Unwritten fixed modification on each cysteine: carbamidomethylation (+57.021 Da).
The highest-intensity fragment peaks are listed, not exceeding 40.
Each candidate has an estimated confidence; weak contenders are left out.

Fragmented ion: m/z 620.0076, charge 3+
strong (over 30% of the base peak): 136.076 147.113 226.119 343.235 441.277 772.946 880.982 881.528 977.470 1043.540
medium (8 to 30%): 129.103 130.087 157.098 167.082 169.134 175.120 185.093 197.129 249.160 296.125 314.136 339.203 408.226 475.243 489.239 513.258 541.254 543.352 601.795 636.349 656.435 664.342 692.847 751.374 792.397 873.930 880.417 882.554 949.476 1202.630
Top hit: PSEPRPSPEPQISIPVK
Reliability: almost certain
Chemical formula: C83H136N22O26
Bond coverage: 10 of 16
Protein match: Pyruvate dehydrogenase protein X component, mitochondrial (PDHX, O00330)
Position in protein: 156-172
Residues whose order the peaks leave open: P4-P6, P8-E9, P10-Q11, S13-I14, P15-V16
Annotated peaks:
- y1-H2O, 129.103
- y1-NH3, 130.087
- y1, 147.113
- a2, 157.098
- b2-H2O, 167.082
- internal PV-CO, 169.134
- b2, 185.093
- internal PV, 197.129
- internal PQ, 226.119
- b3-H2O, 296.125
- b3, 314.136
- internal PQI, 339.203
- y3, 343.235
- y8²⁺, 441.277
- b9²⁺, 489.239
- y5, 543.352
- b11²⁺, 601.795
- a6, 636.349
- y6, 656.435
- b6, 664.342
- b13-H2O²⁺, 692.847
- b7, 751.374
- y14²⁺, 772.946
- y16²⁺, 880.982
- a9, 949.476
- b9, 977.470

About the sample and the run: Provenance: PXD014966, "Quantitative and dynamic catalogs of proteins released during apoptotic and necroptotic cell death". This sample is of Homo sapiens origin. Conditions of this sample: time: 7 h; method: label-free. Enzyme used for proteolysis: trypsin. The technique used to fragment the peptides was HCD.